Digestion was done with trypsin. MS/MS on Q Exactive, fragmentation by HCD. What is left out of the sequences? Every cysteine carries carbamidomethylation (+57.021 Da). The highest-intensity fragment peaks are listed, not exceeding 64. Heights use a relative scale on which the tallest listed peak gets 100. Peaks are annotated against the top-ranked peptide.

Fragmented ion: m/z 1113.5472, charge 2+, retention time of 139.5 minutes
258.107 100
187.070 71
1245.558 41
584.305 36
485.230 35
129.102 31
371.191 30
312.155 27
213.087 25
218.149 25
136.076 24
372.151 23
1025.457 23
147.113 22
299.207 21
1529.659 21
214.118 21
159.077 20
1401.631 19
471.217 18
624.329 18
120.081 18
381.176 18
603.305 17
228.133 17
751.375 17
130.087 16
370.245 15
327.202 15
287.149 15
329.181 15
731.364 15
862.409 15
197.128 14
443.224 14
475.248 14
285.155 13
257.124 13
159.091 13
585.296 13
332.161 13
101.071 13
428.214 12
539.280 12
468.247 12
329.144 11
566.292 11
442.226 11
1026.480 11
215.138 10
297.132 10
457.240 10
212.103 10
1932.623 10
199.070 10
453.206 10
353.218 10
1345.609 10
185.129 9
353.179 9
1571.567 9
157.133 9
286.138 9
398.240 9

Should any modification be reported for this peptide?
No.

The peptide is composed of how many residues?
22 residues.

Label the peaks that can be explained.
147.113 (y1 +K) | 218.149 (y2 +A) | 475.248 (y4 +QE) | 603.305 (y5 +Q) | 731.364 (y6 +Q) | 862.409 (y7 +M) | 1025.457 (y8 +Y) | 1245.558 (y10 +GY) | 1401.631 (y12 +GV) | 187.070 (b2 +DA) | 258.107 (b3 +A) | 371.191 (b4 +I) | 428.214 (b5 +G) | 485.230 (b6 +G) | 584.305 (b7 +V) | 129.102 (y1-H2O) | 130.087 (y1-NH3) | 329.181 (y3-H2O) | 457.240 (y4-H2O) | 585.296 (y5-H2O) | 353.179 (b4-H2O) | 566.292 (b7-H2O) | 159.077 (a2) | 157.133 (AI-CO internal) | 185.129 (AI internal) | 214.118 (GGV internal) | 228.133 (IGG internal) | 257.124 (QQ internal) | 285.155 (GAGV internal) | 327.202 (IGGV internal) | 329.144 (QEA internal) | 101.071 (imm Q) | 136.076 (imm Y)

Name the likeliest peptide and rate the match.
DAAIGGVLGAGVGYYMQQQEAK
Chance of being right: 99%
Close rivals: nothing close

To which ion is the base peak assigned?
The ion b3 gives the peak at m/z 258.107; it corresponds to the first 3 residues (DAA), charge 1+.

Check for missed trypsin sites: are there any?
Missed cleavages: none.

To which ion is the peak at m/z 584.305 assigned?
The m/z 584.305 peak is b7, meaning the first 7 residues (DAAIGGV), charge 1+.

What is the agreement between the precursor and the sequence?
theoretical_mz=1113.5466; error=+0.5 ppm.